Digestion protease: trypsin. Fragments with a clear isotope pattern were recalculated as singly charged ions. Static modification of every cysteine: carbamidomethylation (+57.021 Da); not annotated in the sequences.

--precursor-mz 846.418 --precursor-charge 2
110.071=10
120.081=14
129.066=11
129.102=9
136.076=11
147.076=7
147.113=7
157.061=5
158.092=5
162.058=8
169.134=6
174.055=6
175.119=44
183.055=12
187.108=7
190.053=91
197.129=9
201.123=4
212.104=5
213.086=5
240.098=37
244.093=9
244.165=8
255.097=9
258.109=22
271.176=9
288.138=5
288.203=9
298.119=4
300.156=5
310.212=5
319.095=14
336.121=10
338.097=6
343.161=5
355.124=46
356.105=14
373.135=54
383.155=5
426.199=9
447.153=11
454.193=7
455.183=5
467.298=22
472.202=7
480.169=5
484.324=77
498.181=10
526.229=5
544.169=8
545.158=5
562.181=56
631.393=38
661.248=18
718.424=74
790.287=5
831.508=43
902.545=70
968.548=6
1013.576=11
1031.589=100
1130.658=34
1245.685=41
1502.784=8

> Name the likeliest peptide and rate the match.
  [Acetyl]-M[Oxidation]EQDVEALSFPVLR (0.99)

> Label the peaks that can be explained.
{"120.081": "immonium F", "158.092": "y1-NH3+", "162.058": "a1+", "169.134": "internal PV-CO", "175.119": "y1+", "190.053": "b1+", "197.129": "internal PV", "201.123": "internal LS", "240.098": "internal EQ-H2O", "244.093": "internal QD", "255.097": "b2-CH4SO+", "258.109": "internal EQ", "271.176": "y2-NH3+", "288.203": "y2+", "300.156": "internal VEA", "310.212": "internal PVL", "319.095": "b2+", "343.161": "internal QDV", "355.124": "internal EQD-H2O", "373.135": "internal EQD", "383.155": "b3-CH4SO+", "447.153": "b3+", "467.298": "y4-NH3+", "472.202": "internal EQDV", "484.324": "y4+", "498.181": "b4-CH4SO+", "544.169": "b4-H2O+", "545.158": "b4-NH3+", "562.181": "b4+", "631.393": "y5+", "661.248": "b5+", "718.424": "y6+", "790.287": "b6+", "831.508": "y7+", "902.545": "y8+", "1013.576": "y9-H2O+", "1031.589": "y9+", "1130.658": "y10+", "1245.685": "y11+", "1502.784": "y13+"}

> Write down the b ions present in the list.
b1, b2, b3, b4, b5 and b6.

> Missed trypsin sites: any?
Count: 0.

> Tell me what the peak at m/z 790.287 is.
Assignment for m/z 790.287: b6+, i.e. the first 6 residues (MEQDVE), charge 1+.

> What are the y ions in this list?
y1, y2, y4, y5, y6, y7, y8, y9, y10, y11 and y13.